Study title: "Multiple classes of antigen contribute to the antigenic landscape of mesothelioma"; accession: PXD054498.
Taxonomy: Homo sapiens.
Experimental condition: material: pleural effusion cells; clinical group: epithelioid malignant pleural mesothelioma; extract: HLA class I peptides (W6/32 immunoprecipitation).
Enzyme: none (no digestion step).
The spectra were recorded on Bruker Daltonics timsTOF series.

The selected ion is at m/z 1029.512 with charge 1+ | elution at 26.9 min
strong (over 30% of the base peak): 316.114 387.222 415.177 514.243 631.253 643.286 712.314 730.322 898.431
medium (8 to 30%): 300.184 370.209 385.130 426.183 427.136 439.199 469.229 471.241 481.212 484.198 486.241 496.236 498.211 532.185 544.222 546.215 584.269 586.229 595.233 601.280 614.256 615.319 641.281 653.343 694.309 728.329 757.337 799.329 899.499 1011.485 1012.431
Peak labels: 300.18 -> y3 +PAL; 387.22 -> y4 +S; 615.32 -> y6 +VE; 316.11 -> b3 +GEE; 415.18 -> b4 +V; 514.24 -> b5 +V; 643.29 -> b6 +E; 730.32 -> b7 +S; 898.43 -> b9 +PA; 496.24 -> b5-H2O; 712.31 -> b7-H2O; 1011.49 -> precursor-H2O
Putative IDs: {"GEEVVESPAL": "99%"}
PTMs: none; Theoretical neutral mass: 1028.5026 Da; Intensity explained: 57%; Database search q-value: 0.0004; Order taken from the database: G1-E3, P8-A9